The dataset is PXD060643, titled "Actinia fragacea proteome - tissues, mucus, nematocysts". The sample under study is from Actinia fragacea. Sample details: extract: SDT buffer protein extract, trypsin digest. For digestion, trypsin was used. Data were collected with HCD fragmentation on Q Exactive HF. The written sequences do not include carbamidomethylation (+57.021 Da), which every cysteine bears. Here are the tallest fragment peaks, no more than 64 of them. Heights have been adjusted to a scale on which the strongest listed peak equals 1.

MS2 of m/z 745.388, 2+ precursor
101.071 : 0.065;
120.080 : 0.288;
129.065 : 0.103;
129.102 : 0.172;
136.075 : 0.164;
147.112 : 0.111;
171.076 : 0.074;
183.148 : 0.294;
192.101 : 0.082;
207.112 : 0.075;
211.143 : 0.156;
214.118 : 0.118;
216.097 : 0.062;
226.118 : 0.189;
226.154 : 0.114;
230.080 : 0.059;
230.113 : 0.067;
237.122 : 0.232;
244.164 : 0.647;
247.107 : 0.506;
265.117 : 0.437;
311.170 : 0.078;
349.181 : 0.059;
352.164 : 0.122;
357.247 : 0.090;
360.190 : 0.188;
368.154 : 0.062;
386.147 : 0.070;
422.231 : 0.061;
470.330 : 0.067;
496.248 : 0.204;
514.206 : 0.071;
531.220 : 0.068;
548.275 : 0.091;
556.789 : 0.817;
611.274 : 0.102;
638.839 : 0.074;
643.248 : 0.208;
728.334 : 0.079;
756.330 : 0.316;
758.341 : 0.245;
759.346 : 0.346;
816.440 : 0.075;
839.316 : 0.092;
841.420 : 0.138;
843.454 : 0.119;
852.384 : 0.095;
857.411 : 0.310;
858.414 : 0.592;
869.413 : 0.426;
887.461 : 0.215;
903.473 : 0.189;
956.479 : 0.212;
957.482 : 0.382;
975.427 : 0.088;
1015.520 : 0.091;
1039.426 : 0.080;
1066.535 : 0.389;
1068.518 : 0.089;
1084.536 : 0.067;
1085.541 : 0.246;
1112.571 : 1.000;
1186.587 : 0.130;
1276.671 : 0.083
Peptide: YTIPQCQELLPK (confidence 99%)
Molecular formula: C67H108N16O20S | Monoisotopic mass: 1488.7647 Da | Bond coverage: 8 of 11 | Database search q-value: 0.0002 | Protein: Citrate synthase (LOC116294454, A0A6P8HZ75) | Position in protein: 104-115 | Precursor neutral mass: 1488.761 Da | Order not shown by the fragments: Y1-T2, C6-E8
Fragment annotation:
m/z 147.112: y1
m/z 244.164: y2
m/z 357.247: y3
m/z 470.330: y4
m/z 887.461: y7
m/z 1015.520: y8
m/z 1112.571: y9
m/z 556.789: y9(2+)
m/z 265.117: b2
m/z 129.102: y1-H2O
m/z 226.154: y2-H2O
m/z 548.275: y9-NH3(2+)
m/z 247.107: b2-H2O
m/z 360.190: b3-H2O
m/z 237.122: a2
m/z 386.147: int(PQC)
m/z 514.206: int(PQCQ)
m/z 531.220: int(CQEL)
m/z 643.248: int(PQCQE)
m/z 756.330: int(PQCQEL)
m/z 101.071: imm(Q)
m/z 136.075: imm(Y)